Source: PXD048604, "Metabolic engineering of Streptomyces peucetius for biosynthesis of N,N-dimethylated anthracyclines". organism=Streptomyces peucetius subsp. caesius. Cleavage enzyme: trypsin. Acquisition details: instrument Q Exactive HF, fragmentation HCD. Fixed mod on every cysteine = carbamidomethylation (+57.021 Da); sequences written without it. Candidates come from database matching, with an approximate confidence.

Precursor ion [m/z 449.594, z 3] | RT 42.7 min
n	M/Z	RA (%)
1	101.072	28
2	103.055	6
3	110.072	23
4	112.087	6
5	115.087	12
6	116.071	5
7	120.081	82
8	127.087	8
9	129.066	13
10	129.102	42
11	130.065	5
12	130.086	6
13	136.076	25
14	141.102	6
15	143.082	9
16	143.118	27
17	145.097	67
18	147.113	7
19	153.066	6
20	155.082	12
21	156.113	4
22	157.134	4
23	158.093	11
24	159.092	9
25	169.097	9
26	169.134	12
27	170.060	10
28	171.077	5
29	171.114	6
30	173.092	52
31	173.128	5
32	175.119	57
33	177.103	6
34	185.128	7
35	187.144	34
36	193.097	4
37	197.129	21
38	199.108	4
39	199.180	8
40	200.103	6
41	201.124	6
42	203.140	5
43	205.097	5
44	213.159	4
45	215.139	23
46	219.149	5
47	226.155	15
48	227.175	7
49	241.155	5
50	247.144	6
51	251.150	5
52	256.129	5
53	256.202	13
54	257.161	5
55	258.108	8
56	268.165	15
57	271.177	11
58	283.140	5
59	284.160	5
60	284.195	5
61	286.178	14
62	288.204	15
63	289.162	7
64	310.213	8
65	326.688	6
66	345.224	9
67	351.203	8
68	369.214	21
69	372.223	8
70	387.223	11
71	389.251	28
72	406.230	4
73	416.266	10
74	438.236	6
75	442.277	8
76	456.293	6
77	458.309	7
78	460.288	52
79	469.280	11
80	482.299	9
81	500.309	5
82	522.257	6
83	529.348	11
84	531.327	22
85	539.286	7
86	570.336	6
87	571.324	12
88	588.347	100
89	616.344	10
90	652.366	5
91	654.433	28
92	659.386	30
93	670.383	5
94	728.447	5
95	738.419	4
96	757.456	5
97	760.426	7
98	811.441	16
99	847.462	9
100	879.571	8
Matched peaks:
  175.119 y1
  288.204 y2
  389.251 y3
  460.288 y4
  531.327 y5
  588.347 y6
  659.386 y7
  760.426 y8
  847.462 y9
  173.092 b2
  286.178 b3
  387.223 b4
  500.309 b5
  158.093 y1-17
  271.177 y2-17
  372.223 y3-17
  442.277 y4-18
  257.161 y5-18^2
  570.336 y6-18
  571.324 y6-17
  155.082 b2-18
  268.165 b3-18
  369.214 b4-18
  482.299 b5-18
  670.383 b7-18
  145.097 a2
  101.072 AG-28 internal
  115.087 AA-28 internal
  129.066 AG internal
  143.082 AA internal
  157.134 AL-28 internal
  173.128 LS-28 internal
  185.128 AL internal
  187.144 LT-28 internal
  197.129 LT-18 internal
  200.103 AGA internal
  201.124 LS internal
  215.139 LT internal
  112.087 imm(R-17)
Plausible peptides:
#1 TALTLSTAGAATLR [0.99]
Mods: none
Molecular formula: C57H103N17O20
Monoisotopic mass: 1345.7565 Da
Intensity explained: 56%
Order not shown by the fragments: T1-A2